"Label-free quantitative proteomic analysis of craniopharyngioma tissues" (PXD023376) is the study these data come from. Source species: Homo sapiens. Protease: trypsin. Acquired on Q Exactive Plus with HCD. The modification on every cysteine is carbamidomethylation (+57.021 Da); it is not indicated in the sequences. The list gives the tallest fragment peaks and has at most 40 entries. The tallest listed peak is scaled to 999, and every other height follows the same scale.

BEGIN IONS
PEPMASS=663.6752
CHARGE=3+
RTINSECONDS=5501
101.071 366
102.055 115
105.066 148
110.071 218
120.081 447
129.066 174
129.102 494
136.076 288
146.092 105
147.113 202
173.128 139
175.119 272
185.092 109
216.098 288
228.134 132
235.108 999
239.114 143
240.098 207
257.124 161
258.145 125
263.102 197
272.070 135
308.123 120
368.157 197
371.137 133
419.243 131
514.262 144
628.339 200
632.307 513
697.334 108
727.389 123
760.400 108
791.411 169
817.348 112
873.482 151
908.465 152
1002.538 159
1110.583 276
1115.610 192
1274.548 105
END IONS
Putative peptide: DFQQQQVLELKPMEQK
Est. probability: 0.90
Modified residues: none
Formula: C87H141N23O28S
Theoretical neutral mass: 1988.0037 Da
Cleavages seen: 7 of 15
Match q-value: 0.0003
From protein: Nesprin-2 (SYNE2, Q8WXH0)
Location: 4381-4396
Explained peaks: imm Q 101.071, imm E 102.055, imm F 120.081, y1-H2O 129.102, y1 147.113, a2 235.108, y2-NH3 258.145, b2 263.102, y5 632.307, y12-NH3++ 727.389, y6 760.400, y13-NH3++ 791.411, y7 873.482, y8 1002.538, y9 1115.610